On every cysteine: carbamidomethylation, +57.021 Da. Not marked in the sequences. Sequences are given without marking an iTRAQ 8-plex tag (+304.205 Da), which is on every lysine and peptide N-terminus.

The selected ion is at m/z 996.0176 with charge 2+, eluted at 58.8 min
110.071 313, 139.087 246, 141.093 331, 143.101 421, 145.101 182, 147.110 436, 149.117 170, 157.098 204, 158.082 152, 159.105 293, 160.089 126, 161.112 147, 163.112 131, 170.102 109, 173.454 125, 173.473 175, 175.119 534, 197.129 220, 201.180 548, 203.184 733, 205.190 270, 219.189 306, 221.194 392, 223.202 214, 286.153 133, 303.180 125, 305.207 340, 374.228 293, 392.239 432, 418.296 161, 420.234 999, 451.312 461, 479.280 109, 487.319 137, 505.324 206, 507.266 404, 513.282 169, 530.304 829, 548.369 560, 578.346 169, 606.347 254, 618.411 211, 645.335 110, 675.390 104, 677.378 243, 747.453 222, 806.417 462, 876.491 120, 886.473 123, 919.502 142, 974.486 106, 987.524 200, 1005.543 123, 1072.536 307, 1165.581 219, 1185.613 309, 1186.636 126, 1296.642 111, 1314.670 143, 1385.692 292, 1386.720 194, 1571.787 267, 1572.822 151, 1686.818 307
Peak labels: 420.234 = b(1); 530.304 = y(4); 175.119 = y(1); 806.417 = b(5); 392.239 = a(1); 507.266 = b(2); 1185.613 = y(10); 1072.536 = y(9); 1385.692 = y(12); 1571.787 = y(14); 606.347 = b(3); 677.378 = b(4); 987.524 = precursor-NH3 2+; 578.346 = a(3); 513.282 = y(4)-NH3; 1314.670 = y(11); 919.502 = b(6); 286.153 = y(2)-NH3; 303.180 = y(2); 886.473 = y(7); 1296.642 = y(11)-H2O; 645.335 = y(5); 479.280 = a(2)
Proposed sequence: DSVAELGEQIDNLQR [0.99]
PTMs: only the fixed ones | Molecular formula: C76[13C]7H139N24[15N]O31 | Theoretical neutral mass: 1990.0274 Da | Backbone bonds with an ion: 11 of 14 | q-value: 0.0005 | Specificity: one end was not made by the enzyme

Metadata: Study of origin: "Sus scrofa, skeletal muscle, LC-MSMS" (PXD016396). Sample: Sus scrofa domesticus. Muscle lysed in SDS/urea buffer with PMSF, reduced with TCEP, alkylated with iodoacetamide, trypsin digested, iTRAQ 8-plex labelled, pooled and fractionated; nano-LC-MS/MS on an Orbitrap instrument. Experimental condition: run type: fraction series; strain: Duroc x Landrace x Large White crossbred; material: longissimus dorsi skeletal muscle; multiplexed diets: control (1.31% lysine), lysine deficiency (0.83% lysine), lysine rescue, pooled reference; fraction: 10. Digestion protease: trypsin. How were the spectra acquired? On Orbitrap Fusion, using HCD.